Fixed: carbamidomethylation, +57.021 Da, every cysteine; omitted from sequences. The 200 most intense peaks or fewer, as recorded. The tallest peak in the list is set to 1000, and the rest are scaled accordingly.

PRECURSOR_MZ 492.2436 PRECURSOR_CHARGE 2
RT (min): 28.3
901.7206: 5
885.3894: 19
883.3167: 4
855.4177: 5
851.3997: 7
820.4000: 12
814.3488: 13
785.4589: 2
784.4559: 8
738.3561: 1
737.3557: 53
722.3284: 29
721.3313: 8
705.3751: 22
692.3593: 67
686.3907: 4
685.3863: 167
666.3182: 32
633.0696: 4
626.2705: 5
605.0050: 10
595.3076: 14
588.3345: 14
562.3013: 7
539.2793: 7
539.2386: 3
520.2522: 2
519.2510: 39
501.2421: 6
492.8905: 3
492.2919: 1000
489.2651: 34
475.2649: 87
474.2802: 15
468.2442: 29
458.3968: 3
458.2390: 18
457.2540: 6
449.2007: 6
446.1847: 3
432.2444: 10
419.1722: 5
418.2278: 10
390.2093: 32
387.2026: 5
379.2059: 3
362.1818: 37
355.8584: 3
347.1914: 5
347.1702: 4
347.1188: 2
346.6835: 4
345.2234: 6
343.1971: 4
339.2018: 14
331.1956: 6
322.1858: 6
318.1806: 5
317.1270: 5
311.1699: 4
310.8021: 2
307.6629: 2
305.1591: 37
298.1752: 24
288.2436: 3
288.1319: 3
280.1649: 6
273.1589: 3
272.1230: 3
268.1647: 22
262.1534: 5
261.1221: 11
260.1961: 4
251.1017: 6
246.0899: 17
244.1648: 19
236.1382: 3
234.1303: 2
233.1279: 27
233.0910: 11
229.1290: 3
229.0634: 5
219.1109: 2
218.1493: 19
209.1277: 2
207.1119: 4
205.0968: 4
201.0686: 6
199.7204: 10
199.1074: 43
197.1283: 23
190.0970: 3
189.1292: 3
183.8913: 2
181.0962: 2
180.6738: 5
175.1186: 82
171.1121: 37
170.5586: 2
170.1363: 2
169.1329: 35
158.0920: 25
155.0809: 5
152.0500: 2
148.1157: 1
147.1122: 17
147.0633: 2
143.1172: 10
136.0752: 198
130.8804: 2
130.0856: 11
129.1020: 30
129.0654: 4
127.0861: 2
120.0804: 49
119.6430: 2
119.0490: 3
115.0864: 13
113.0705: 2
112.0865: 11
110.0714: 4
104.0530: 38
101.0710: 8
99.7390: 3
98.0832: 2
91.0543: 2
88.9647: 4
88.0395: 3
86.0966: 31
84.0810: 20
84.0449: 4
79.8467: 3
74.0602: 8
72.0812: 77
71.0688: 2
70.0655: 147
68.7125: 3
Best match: GAYPYTSPK
Reliability: secure
Other contenders: n/a
PTMs: none
Calculated monoisotopic mass: 982.4760 Da
Share of listed intensity explained: 18%
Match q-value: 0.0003
Observed mass: 982.473 Da
Stretches of unproven order: G1-A2
Interpreted peaks:
| m/z | ion |
|---|---|
| 70.0655 | imm. P |
| 71.0688 | imm. P M+1 |
| 74.0602 | imm. T |
| 84.0810 | imm. K-NH3 |
| 101.0710 | a2 |
| 129.0654 | b2 |
| 129.1020 | y1-H2O |
| 130.0856 | y1-NH3 |
| 136.0752 | imm. Y |
| 147.1122 | y1 |
| 148.1157 | y1 M+1 |
| 244.1648 | y2 |
| 331.1956 | y3 |
| 346.6835 | y6(2+) |
| 432.2444 | y4 |
| 449.2007 | int. PYTS |
| 595.3076 | y5 |
| 692.3593 | y6 |
| 855.4177 | y7 |
Likely interfering peptide: MNAFEGGTR [z=2] - y1 175.1186, b2 246.0899, b3 317.1270, y4 390.2093, y5 519.2510, y6 666.3182, y7 737.3557, y8 851.3997

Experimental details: organism=Schistosoma mansoni. The sample: material: esophageal fragment of adult worm; time: adult, 45 days after mouse infection. Cleaved with trypsin. Acquired on Q Exactive HF.